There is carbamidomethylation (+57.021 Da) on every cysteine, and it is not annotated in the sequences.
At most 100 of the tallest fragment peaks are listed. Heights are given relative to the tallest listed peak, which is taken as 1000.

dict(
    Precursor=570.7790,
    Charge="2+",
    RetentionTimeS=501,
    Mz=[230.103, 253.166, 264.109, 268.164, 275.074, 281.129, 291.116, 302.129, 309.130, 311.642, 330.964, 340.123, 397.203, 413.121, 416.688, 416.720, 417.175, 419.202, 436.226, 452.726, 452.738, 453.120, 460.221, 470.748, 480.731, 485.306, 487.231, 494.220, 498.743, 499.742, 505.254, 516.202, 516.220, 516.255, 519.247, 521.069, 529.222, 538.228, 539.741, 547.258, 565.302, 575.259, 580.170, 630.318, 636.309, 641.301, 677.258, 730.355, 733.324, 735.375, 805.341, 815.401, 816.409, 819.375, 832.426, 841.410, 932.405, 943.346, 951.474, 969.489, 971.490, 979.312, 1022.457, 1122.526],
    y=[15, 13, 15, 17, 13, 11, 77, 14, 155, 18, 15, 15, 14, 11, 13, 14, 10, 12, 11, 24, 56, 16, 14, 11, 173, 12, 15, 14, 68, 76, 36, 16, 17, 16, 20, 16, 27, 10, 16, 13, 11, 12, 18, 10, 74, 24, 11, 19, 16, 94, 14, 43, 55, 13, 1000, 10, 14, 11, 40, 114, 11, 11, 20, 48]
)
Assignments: {"y3": 436.226, "y5": 636.309, "y6": 735.375, "y7": 832.426, "y7++": 416.720, "y8": 969.489, "b3": 309.130, "b5": 505.254, "b8": 819.375, "y3-NH3": 419.202, "y4-H2O": 547.258, "y7-NH3": 815.401, "y8-H2O": 951.474, "b3-H2O": 291.116, "int. PVA": 268.164}
Proposed peptides:
1) NGHPVAENFR (confidence 99%)
Mods: none
Elemental formula: C49H73N17O15
Error: -3.3 ppm
Cleavages seen: 6 of 9
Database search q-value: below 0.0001
Source protein: Prostaglandin reductase 2 (PTGR2, Q32L99)
Residues: 15-24
Taxon: Bos taurus
Observed mass: 1139.543 Da
Residues whose order the peaks leave open: N1-G2, A6-E7, F9-R10

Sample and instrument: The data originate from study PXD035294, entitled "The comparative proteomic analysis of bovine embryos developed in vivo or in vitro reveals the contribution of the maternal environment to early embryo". Taxonomy: Bos taurus. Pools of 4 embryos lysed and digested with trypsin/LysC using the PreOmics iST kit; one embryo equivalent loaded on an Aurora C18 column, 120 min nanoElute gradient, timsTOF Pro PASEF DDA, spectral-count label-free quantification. Conditions of this sample: material: pool of 4 embryos; time: 4-6 cell stage. The digesting enzyme was trypsin. Note that the instrument was timsTOF.